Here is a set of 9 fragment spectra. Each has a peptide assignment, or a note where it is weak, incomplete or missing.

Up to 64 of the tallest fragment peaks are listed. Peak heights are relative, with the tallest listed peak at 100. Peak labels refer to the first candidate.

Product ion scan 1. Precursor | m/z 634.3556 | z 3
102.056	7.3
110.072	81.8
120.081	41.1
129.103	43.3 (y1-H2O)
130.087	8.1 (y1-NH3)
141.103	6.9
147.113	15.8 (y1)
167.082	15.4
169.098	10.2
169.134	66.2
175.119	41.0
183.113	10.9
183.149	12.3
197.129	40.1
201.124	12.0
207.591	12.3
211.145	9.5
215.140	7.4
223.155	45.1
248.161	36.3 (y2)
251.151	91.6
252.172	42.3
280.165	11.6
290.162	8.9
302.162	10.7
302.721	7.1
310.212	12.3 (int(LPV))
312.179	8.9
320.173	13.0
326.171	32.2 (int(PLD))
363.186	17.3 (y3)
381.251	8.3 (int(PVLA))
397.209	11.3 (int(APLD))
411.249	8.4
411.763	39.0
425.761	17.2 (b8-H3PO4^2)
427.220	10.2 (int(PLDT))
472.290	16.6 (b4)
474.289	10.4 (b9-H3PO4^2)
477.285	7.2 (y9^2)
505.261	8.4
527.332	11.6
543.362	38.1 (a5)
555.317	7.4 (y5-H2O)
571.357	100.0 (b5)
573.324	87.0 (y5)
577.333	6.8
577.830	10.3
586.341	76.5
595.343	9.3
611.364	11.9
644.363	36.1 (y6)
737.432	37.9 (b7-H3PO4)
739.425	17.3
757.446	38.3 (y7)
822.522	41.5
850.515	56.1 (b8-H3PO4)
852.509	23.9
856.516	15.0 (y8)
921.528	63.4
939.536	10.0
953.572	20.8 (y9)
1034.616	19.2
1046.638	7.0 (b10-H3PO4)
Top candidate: RLTTVPS[Phospho]LPVLAPLDTK (99%)
Modifications: phosphorylation on S7; Precursor mass error: +0.8 ppm; Explained intensity: 42%; Bonds covered: 10 of 16; Measured neutral mass: 1900.045 Da; Stretches of unproven order: R1-T4, P6-L8, P13-L14

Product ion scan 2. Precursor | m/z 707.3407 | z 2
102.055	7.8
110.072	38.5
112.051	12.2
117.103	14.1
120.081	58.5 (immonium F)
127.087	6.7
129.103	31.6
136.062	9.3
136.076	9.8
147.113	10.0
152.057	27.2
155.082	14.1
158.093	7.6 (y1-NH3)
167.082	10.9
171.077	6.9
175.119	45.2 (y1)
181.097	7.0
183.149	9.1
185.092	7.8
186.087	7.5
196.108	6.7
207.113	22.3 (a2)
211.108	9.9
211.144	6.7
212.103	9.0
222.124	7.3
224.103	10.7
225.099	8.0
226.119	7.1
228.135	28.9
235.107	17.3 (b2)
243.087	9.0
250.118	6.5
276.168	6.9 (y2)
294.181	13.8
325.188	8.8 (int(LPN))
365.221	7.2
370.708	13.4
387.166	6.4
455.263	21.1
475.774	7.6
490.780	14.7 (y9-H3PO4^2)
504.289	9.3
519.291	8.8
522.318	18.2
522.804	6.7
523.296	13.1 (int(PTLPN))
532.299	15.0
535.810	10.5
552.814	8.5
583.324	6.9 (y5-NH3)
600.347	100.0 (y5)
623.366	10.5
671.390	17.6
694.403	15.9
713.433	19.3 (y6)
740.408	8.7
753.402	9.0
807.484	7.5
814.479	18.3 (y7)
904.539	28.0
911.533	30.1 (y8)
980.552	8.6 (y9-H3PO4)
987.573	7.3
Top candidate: FSTS[Phospho]PTLPNLTR (98%)
Modifications: phosphorylation on S4; Precursor mass error: -2.3 ppm; Explained intensity: 39%; Bonds covered: 7 of 11; Measured neutral mass: 1412.667 Da; Stretches of unproven order: F1-S2, T3-S4, P8-L10

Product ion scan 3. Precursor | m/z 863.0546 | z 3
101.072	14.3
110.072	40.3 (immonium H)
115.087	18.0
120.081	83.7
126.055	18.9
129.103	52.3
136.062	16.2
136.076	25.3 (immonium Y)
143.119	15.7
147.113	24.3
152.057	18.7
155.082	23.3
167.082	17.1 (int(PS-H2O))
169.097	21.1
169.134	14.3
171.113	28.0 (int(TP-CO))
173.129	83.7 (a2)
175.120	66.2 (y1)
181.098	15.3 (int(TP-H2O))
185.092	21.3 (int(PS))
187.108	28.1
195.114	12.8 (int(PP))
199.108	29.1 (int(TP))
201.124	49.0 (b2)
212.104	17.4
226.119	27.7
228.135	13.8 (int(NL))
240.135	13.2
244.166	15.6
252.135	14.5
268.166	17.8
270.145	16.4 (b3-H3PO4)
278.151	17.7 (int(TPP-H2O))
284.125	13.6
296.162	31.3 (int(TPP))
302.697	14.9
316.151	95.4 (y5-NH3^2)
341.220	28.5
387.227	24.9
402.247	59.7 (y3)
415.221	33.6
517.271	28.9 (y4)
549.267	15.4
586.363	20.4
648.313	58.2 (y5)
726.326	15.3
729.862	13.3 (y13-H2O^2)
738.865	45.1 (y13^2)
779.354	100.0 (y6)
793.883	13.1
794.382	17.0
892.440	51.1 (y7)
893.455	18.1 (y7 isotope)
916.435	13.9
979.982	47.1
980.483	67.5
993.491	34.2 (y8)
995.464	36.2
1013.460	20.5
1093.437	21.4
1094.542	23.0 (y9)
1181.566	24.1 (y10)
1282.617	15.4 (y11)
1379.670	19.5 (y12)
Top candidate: SIS[Phospho]PSHTGYTPPTSTTLMMDNLR (70%); alternatively SISPSHTGYT[Phospho]PPTSTTLMMDNLR (10%); alternatively SISPS[Phospho]HTGYTPPTSTTLMMDNLR (5%); alternatively SISPSHT[Phospho]GYTPPTSTTLMMDNLR (5%)
Measured neutral mass: 2586.142 Da

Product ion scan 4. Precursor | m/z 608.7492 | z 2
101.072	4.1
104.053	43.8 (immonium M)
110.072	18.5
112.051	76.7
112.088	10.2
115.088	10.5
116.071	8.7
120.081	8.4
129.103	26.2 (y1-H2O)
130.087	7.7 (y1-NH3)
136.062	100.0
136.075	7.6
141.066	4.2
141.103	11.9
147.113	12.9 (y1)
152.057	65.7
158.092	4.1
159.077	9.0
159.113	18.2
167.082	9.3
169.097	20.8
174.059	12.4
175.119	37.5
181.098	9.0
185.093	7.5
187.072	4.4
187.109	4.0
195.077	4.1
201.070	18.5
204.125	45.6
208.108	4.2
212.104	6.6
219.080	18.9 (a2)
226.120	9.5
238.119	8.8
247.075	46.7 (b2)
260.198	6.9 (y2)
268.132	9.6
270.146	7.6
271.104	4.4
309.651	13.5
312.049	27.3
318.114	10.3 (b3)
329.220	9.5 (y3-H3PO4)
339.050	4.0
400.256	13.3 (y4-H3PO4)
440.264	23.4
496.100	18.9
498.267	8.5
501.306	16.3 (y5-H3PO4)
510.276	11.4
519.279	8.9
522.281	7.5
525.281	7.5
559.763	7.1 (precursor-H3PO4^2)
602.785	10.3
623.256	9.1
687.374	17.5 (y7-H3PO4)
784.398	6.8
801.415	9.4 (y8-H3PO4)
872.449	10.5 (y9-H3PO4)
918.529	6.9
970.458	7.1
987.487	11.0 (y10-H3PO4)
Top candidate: MDANGETAS[Phospho]LK (95%)
Modifications: phosphorylation on S9; Precursor mass error: -0.3 ppm; Explained intensity: 26%; Bonds covered: 4 of 10; Measured neutral mass: 1215.484 Da; Stretches of unproven order: M1-D2, N4-S9

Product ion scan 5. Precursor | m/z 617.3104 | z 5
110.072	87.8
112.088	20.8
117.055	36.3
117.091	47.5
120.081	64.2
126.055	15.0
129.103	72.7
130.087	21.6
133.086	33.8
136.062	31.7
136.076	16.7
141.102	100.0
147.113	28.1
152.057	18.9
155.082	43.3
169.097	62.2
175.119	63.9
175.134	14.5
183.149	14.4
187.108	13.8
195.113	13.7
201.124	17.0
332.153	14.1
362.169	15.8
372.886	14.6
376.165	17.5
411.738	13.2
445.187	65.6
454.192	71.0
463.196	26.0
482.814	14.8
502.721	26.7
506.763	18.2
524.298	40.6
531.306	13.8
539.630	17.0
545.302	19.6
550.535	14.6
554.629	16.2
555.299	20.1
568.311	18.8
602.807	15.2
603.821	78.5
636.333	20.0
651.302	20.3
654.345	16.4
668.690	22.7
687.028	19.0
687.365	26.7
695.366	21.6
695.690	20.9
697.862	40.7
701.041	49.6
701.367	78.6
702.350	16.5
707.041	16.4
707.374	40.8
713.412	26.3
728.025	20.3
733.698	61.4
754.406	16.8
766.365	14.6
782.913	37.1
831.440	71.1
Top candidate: unassigned
Measured neutral mass: 3081.516 Da

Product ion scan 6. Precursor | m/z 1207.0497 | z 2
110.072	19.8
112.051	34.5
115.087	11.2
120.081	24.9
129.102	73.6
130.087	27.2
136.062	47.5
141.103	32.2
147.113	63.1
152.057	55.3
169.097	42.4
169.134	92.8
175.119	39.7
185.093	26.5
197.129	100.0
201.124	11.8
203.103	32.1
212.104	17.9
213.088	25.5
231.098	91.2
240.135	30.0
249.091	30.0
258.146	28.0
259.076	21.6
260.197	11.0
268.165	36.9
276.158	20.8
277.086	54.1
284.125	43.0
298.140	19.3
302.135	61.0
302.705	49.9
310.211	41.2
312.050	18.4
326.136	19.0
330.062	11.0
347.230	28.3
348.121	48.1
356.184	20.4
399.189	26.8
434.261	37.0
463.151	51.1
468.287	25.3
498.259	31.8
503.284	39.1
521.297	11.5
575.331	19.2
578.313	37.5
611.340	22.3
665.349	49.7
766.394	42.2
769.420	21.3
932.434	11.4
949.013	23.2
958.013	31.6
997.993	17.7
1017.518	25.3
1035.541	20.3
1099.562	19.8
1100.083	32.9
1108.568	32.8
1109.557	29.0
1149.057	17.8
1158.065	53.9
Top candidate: unknown
Measured neutral mass: 2412.085 Da

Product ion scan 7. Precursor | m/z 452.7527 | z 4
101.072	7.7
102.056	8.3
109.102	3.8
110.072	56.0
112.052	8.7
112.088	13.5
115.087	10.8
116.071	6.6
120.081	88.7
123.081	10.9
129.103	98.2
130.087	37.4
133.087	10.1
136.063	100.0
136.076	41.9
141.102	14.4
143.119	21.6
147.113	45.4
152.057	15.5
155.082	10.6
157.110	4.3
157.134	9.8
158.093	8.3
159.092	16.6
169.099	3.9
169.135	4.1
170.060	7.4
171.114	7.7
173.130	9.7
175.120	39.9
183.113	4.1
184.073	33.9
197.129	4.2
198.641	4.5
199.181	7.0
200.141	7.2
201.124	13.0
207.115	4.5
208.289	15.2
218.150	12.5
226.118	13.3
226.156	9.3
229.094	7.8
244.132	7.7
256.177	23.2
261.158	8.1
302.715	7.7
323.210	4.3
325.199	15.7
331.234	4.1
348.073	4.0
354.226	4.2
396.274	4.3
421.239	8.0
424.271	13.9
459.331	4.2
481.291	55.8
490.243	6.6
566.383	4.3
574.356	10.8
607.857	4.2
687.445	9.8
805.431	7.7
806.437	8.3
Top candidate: none found
Measured neutral mass: 1806.982 Da

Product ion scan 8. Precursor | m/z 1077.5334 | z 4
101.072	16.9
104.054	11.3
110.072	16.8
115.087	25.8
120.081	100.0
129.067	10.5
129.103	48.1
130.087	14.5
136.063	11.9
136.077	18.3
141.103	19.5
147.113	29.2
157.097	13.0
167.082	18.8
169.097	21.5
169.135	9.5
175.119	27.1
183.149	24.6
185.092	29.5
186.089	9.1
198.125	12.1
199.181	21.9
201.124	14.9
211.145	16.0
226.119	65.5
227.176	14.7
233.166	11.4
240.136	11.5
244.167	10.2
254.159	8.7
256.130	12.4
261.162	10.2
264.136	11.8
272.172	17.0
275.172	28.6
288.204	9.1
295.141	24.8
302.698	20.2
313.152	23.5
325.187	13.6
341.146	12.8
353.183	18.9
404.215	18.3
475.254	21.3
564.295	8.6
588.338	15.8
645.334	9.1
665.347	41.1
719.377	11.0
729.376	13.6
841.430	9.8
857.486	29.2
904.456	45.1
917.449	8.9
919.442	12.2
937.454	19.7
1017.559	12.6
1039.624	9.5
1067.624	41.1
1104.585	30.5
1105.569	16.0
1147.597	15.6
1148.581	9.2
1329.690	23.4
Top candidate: unidentified
Measured neutral mass: 4306.104 Da

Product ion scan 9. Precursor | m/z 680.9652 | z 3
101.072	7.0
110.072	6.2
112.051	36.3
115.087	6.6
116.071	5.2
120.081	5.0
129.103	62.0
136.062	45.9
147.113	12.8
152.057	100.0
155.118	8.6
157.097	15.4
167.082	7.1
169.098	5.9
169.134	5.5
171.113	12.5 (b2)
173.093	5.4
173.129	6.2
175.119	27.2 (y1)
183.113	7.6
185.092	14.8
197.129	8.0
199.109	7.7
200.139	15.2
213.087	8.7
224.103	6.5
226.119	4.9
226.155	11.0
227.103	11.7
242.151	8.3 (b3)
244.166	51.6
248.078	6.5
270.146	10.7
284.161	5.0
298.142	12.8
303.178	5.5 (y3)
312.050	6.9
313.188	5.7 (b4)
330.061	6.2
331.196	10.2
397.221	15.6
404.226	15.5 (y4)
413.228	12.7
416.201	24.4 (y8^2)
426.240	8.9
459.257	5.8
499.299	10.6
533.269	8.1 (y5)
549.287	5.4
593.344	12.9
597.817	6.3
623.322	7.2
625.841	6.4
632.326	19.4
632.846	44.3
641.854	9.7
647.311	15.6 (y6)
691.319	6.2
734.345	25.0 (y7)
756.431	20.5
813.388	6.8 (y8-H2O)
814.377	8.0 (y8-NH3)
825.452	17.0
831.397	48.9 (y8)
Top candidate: LGAANSDS[Phospho]VDSLPSNETAGR (45%); alternatively LGAANSDSVDS[Phospho]LPSNETAGR (35%); alternatively LGAANS[Phospho]DSVDSLPSNETAGR (20%)
Measured neutral mass: 2039.874 Da

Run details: The sample was sourced from Neurospora crassa. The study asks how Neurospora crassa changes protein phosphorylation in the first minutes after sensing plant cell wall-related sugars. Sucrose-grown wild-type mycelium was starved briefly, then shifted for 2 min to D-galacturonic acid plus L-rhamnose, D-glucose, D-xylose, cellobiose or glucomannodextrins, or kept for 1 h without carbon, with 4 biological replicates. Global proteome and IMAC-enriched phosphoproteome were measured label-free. Data were collected on Q Exactive.